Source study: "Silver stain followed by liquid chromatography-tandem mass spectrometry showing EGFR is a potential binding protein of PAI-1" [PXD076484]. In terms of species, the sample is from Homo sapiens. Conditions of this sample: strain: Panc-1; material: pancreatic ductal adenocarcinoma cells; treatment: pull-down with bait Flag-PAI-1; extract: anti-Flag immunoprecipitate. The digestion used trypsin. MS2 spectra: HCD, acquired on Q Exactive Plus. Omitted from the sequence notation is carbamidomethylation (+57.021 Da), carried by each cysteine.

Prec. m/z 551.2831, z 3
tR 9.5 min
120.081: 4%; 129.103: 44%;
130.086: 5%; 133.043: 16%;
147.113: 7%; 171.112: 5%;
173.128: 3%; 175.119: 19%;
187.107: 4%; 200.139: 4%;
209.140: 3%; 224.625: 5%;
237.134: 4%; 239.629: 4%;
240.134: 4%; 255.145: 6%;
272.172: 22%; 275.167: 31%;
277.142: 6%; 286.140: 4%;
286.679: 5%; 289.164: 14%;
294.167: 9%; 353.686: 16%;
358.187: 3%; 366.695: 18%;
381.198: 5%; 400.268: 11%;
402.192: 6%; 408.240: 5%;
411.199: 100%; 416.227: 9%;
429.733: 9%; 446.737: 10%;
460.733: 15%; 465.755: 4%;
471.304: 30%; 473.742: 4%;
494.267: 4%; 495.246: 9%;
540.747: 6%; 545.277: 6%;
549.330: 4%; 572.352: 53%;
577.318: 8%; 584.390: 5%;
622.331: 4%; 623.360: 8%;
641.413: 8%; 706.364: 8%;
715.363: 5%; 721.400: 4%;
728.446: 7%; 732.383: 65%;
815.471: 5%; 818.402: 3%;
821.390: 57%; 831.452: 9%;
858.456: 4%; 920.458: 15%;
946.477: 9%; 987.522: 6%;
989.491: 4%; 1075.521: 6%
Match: HRSPVEDVCTAKPR
Est. probability: 99%
Molecular formula: C68H114N24O22S; Calculated monoisotopic mass: 1650.8260 Da; Bonds covered: 12 of 13; Source protein: Antithrombin-III (SERPINC1, P41361); Neutral mass: 1650.827 Da; Cleavage: one end was not made by the enzyme; Residues the ladder does not order: H1-R2
Explained peaks:
mz,ion
133.043,imm C(cam)
175.119,y1
200.139,int. AK
239.629,b4 2+
255.145,y2-NH3
272.172,y2
277.142,b2-NH3
286.679,y5 2+
289.164,b5 2+
294.167,b2
353.686,b6 2+
366.695,y6 2+
381.198,b3
400.268,y3
402.192,b7-H2O 2+
411.199,b7 2+
416.227,y7 2+
460.733,b8 2+
471.304,y4
473.742,y8 2+
540.747,b9 2+
545.277,prec-H2O 3+
549.330,a5
572.352,y5
577.318,b5
706.364,b6
732.383,y6
821.390,b7
831.452,y7
920.458,b8
946.477,y8
1075.521,y9